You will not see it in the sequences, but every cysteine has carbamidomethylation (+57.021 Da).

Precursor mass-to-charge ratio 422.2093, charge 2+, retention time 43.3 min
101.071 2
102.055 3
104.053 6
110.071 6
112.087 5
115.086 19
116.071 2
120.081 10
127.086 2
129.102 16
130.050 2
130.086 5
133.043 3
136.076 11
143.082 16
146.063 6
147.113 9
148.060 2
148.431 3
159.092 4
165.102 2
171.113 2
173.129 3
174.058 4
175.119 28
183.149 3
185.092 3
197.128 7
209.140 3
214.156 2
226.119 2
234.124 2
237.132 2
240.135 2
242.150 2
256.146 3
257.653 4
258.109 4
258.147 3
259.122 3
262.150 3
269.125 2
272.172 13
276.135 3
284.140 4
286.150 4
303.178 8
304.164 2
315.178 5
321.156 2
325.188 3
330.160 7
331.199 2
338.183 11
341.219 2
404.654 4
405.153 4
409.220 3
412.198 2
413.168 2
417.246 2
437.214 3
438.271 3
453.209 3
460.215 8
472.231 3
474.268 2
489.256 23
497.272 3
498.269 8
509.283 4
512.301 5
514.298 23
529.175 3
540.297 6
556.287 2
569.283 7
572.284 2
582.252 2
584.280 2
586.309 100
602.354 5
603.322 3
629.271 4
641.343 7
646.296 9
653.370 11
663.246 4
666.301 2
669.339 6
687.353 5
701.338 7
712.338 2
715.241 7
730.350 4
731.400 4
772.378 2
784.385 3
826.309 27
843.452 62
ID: AADPWQR
Confidence in the match: very strong
Molecular formula: C37H54N12O11
Calculated monoisotopic mass: 842.4035 Da
Matched intensity: 34%
Cleavages seen: 6 of 6
From protein: NADH dehydrogenase [ubiquinone] 1 alpha subcomplex subunit 7 (g.14572, A0A1B6EN85)
Residues: 102-108
Precursor neutral mass: 842.404 Da
Ions assigned:
586.309,y4
175.119,y1
489.256,y3
115.086,a2
143.082,b2
303.178,y2
569.283,y4-NH3
701.338,y5
112.087,imm(R-NH3)
286.150,y2-NH3
258.109,b3
159.092,imm(W)
472.231,y3-NH3
101.071,imm(Q)
412.198,PWQ internal
772.378,y6

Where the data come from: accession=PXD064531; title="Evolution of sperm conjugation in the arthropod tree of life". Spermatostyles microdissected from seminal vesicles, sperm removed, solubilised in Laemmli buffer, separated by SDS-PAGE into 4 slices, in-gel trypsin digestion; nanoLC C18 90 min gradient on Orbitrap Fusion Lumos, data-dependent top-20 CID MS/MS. Conditions of this sample: organism: Cuerna striata; material: spermatostyles (pooled from several males); extract: SDS-PAGE gel slice, in-gel tryptic digest; fraction: gel slice 4. The peptides result from digestion with trypsin. MS/MS acquired on Orbitrap Fusion Lumos.